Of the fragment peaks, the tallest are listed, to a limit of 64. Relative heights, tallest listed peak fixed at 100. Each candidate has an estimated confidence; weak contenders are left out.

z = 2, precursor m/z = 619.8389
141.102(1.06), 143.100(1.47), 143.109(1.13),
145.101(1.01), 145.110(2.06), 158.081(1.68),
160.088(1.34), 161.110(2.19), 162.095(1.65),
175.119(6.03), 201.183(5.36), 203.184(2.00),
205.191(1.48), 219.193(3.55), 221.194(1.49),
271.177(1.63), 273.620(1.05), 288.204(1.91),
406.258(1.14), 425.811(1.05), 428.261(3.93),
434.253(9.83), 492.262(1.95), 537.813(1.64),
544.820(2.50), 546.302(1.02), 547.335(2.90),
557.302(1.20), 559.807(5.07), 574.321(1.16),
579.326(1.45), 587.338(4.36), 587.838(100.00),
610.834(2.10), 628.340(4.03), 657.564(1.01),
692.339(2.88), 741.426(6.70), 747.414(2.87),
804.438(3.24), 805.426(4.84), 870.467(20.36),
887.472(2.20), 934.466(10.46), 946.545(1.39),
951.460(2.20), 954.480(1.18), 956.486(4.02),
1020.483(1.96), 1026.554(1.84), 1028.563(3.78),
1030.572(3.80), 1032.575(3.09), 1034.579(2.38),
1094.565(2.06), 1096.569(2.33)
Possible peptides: {"[iTRAQ8plex]-EIAEGM[Oxidation]IR": "confident, 99%"}
Molecular formula: C45[13C]7H91N14[15N]O17S
Monoisotopic mass: 1237.6643 Da
Mass error: -0.9 ppm
Explained intensity: 60%
Order not fixed by the main ion series: A3-E4
Annotated peaks:
| m/z | ion |
|---|---|
| 175.119 | y1 |
| 288.204 | y2 |
| 492.262 | y4 |
| 692.339 | y6 |
| 805.426 | y7 |
| 434.253 | b1 |
| 547.335 | b2 |
| 747.414 | b4 |
| 804.438 | b5 |
| 951.460 | b6 |
| 271.177 | y2-NH3 |
| 428.261 | y4-CH4SO |
| 557.302 | y5-CH4SO |
| 628.340 | y6-CH4SO |
| 741.426 | y7-CH4SO |
| 887.472 | b6-CH4SO |
| 406.258 | a1 |
| 587.838 | p-CH4SO^2+ |
| 610.834 | p-H2O^2+ |

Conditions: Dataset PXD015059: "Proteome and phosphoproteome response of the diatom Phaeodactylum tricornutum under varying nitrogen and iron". Species sampled: Phaeodactylum tricornutum. Experimental condition: material: cells; fraction: fraction 4. MS instrument: LTQ Orbitrap Velos.